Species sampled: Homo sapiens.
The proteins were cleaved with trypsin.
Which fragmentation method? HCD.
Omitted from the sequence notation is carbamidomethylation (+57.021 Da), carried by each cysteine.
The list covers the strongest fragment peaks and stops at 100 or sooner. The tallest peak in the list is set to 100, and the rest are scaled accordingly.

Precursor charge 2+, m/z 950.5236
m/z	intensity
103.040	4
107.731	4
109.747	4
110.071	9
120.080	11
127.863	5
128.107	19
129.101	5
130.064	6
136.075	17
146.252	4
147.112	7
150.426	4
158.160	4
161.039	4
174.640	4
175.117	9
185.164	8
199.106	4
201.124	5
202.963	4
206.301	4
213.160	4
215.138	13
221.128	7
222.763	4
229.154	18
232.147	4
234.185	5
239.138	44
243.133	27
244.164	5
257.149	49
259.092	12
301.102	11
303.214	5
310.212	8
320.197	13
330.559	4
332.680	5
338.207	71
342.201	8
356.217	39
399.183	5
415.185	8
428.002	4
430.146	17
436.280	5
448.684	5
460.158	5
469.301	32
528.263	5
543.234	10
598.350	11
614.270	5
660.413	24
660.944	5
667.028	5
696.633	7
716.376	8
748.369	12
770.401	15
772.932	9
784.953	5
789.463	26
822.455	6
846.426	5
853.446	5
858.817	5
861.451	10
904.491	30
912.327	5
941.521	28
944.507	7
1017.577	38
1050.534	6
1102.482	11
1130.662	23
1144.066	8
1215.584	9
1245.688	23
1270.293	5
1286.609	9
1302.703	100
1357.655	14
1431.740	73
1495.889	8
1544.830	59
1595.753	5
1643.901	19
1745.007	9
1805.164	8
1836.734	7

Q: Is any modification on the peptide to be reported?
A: Yes, it bears acetylation on the N-terminus.

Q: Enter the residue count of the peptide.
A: The peptide has 16 residues.

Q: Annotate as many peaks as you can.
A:
| m/z | ion |
|---|---|
| 120.080 | F immonium |
| 128.107 | a1 |
| 175.117 | y1 |
| 185.164 | int(VL-CO) |
| 201.124 | int(TV) |
| 213.160 | int(VL) |
| 215.138 | int(LE-CO) |
| 229.154 | a2 |
| 239.138 | b2-H2O |
| 243.133 | int(LE) |
| 257.149 | b2 |
| 303.214 | y2 |
| 338.207 | b3-H2O |
| 342.201 | int(VLE) |
| 356.217 | b3 |
| 415.185 | int(LEGD) |
| 469.301 | b4 |
| 598.350 | b5 |
| 660.413 | y5 |
| 716.376 | y12++ |
| 770.401 | b7 |
| 772.932 | y13++ |
| 789.463 | y6 |
| 822.455 | y14++ |
| 904.491 | y7 |
| 941.521 | parent-H2O++ |
| 1017.577 | y8 |
| 1130.662 | y9 |
| 1245.688 | y10 |
| 1302.703 | y11 |
| 1431.740 | y12 |
| 1544.830 | y13 |
| 1643.901 | y14 |

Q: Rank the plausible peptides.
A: (ac)-LTVLEGDILDEPFLKR (0.99)

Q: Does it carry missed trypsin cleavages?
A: 1 (after K15).

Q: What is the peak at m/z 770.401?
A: m/z 770.401 is assigned as b7, that is, the first 7 residues (LTVLEGD), charge 1+.

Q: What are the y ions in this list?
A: y1, y2, y5, y6, y7, y8, y9, y10, y11, y12, y13 and y14.